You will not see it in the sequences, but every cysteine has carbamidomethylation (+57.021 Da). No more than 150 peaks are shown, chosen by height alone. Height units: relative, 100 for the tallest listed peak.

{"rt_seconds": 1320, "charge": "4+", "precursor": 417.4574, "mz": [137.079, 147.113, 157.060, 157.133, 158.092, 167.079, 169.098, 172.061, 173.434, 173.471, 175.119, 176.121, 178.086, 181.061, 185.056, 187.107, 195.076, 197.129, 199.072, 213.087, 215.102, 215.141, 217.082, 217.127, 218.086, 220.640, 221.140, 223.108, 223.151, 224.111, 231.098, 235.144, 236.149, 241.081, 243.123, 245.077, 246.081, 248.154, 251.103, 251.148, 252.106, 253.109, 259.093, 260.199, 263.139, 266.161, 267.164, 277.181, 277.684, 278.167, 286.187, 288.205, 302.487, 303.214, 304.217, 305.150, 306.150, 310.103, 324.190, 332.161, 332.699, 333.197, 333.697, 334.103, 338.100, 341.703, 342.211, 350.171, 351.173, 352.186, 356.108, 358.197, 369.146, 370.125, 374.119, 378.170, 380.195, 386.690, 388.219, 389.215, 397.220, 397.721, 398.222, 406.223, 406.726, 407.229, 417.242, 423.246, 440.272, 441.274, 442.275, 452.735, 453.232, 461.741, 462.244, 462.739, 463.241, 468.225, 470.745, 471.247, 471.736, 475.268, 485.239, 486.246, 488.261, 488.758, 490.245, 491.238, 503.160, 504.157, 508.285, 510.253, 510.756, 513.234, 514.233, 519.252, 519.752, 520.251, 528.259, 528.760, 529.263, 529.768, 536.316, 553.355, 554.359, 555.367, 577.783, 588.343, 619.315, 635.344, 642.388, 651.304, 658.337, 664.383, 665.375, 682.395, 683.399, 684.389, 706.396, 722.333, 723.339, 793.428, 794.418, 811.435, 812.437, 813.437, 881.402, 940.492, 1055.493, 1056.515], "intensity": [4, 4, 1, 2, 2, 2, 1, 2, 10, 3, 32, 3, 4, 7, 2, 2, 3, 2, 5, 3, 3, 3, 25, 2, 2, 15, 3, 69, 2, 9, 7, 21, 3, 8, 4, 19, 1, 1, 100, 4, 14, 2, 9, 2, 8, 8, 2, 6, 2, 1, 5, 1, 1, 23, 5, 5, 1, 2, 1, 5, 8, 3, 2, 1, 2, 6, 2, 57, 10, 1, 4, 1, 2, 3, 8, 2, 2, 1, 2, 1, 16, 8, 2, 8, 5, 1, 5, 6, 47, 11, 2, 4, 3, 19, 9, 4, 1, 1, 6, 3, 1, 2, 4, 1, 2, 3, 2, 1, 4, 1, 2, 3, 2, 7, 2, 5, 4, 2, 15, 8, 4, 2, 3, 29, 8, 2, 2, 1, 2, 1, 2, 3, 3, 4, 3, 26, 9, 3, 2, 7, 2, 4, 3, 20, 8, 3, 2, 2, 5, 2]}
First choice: SYVYVDEEEIHKR [99%]
Mods: none
Formula: C74H111N19O25
Mass error: +0.4 ppm
From protein: C4-dicarboxylate anaerobic carrier (HMPREF0397_1069, D5RCY4)
Residues: 271-283
Taxon: Fusobacterium nucleatum
Observed mass: 1665.800 Da
Residues whose order the peaks leave open: S1-Y2
Fragment annotation: 175.12 y1, 303.21 y2, 440.27 y3, 220.64 y3^2, 553.36 y4, 277.18 y4^2, 682.40 y5, 341.70 y5^2, 811.44 y6, 406.22 y6^2, 940.49 y7, 470.75 y7^2, 528.26 y8^2, 251.10 b2, 350.17 b3, 513.23 b4, 158.09 y1-NH3, 286.19 y2-NH3, 423.25 y3-NH3, 664.38 y5-H2O, 665.38 y5-NH3, 332.70 y5-H2O^2, 793.43 y6-H2O, 794.42 y6-NH3, 397.22 y6-H2O^2, 461.74 y7-H2O^2, 519.25 y8-H2O^2, 332.16 b3-H2O, 223.11 a2, 485.24 a4, 187.11 int. VD-CO, 215.10 int. VD, 217.08 int. DE-CO, 231.10 int. EE-CO, 235.14 int. YV-CO, 241.08 int. EE-H2O, 245.08 int. DE, 251.15 int. IH, 259.09 int. EE, 263.14 int. YV, 266.16 int. HK, 356.11 int. DEE-H2O, 374.12 int. DEE, 380.20 int. EIH, 503.16 int. DEEE, 508.29 int. EIHK, 176.12 y1 13C, 218.09 int. DE-CO 13C, 221.14 y3^2 13C, 224.11 a2 13C, 236.15 int. YV-CO 13C, 246.08 int. DE 13C, 252.11 b2 13C, 253.11 b2 13C2, 267.16 int. HK 13C, 277.68 y4^2 13C, 304.22 y2 13C, 333.20 y5-H2O^2 13C, 333.70 y5-H2O^2 13C2, 351.17 b3 13C, 397.72 y6-H2O^2 13C, 398.22 y6-H2O^2 13C2, 406.73 y6^2 13C, 407.23 y6^2 13C2, 441.27 y3 13C, 442.28 y3 13C2, 462.24 y7-H2O^2 13C, 471.25 y7^2 13C, 486.25 a4 13C, 514.23 b4 13C, 519.75 y8-H2O^2 13C, 520.25 y8-H2O^2 13C2, 528.76 y8^2 13C, 529.26 y8^2 13C2, 529.77 y8^2 13C3, 554.36 y4 13C, 555.37 y4 13C2, 683.40 y5 13C, 812.44 y6 13C, 813.44 y6 13C2

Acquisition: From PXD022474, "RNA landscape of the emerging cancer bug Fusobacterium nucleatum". Material from Fusobacterium nucleatum subsp. nucleatum ATCC 23726 was analysed. Sample conditions: strain: ATCC 23726. Digest: trypsin. Mass spectrometer: Orbitrap Fusion. Fragmentation method: HCD.